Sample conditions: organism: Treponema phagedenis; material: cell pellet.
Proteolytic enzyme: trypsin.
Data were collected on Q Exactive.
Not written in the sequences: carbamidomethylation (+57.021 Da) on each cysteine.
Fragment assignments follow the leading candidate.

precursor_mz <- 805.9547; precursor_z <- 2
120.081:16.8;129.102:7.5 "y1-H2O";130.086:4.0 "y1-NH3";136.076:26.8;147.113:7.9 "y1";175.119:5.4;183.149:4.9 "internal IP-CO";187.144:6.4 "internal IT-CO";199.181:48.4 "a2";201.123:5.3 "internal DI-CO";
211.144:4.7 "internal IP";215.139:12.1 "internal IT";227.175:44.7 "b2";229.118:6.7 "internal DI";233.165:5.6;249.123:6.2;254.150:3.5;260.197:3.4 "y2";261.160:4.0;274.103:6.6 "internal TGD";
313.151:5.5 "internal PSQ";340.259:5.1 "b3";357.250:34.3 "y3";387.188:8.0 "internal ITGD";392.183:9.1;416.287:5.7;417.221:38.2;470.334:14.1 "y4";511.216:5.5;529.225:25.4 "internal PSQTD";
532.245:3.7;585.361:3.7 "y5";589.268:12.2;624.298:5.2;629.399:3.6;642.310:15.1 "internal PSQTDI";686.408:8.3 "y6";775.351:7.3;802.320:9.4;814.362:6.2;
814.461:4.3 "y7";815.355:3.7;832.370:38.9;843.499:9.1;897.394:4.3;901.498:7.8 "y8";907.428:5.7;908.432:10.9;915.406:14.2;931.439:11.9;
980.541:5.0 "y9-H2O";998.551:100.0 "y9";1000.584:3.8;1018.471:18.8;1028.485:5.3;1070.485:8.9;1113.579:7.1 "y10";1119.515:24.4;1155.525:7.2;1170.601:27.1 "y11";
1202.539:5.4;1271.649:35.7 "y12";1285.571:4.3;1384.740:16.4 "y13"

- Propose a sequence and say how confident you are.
  LIITGDPSQTDIPLK (firm, 99%)

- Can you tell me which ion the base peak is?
  m/z 998.551 represents y9, namely the last 9 residues (PSQTDIPLK), charge 1+.